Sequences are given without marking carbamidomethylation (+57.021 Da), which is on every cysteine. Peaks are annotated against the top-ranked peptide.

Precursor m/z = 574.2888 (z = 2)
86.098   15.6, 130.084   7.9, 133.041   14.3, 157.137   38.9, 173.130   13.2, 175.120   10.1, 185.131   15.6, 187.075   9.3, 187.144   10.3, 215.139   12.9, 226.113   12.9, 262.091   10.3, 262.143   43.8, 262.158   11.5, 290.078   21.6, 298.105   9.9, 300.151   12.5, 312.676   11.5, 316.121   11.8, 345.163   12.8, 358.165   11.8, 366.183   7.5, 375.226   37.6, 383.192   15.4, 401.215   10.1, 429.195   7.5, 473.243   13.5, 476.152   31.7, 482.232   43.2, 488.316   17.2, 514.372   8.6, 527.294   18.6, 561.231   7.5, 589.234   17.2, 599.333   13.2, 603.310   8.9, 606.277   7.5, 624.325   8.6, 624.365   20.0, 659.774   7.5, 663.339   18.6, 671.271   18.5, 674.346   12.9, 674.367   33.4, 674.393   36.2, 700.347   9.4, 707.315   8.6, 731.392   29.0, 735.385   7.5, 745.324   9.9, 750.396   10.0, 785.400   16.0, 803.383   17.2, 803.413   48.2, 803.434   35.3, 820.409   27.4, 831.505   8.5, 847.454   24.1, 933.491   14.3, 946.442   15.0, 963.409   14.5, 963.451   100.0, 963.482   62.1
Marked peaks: 262.143 -> y2, 375.226 -> y3, 488.316 -> y4, 674.367 -> y6, 803.413 -> y7, 963.451 -> y8, 482.232 -> y8++, 185.131 -> b2, 345.163 -> b3, 130.084 -> y1-NH3, 599.333 -> y5-H2O, 785.400 -> y7-H2O, 946.442 -> y8-NH3, 157.137 -> a2, 476.152 -> internal-CEGE, 86.098 -> imm L/I
Likeliest peptide: ALCEGEIIDK (0.99)
Modified residues: only the fixed ones; Molecular formula: C48H82N12O18S; Calculated mass: 1146.5591 Da; Intensity explained: 41%; Backbone bonds with an ion: 6 of 9; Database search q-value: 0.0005; Neutral mass: 1146.563 Da; Order not shown by the fragments: A1-L2, G5-E6, D9-K10

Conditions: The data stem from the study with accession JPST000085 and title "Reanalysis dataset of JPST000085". Species sampled: Homo sapiens. iPSC (585A1) protein digest analysed without prefractionation on a 2-m monolithic silica C18 capillary column, TripleTOF 5600; searched with ProteinPilot, X!Tandem and Comet against UniProt/Swiss-Prot human, 1% FDR. Recorded for this sample: strain: 585A1 induced pluripotent stem cell line; material: cells. Cleaved with trypsin. For these measurements the instrument was TripleTOF 5600.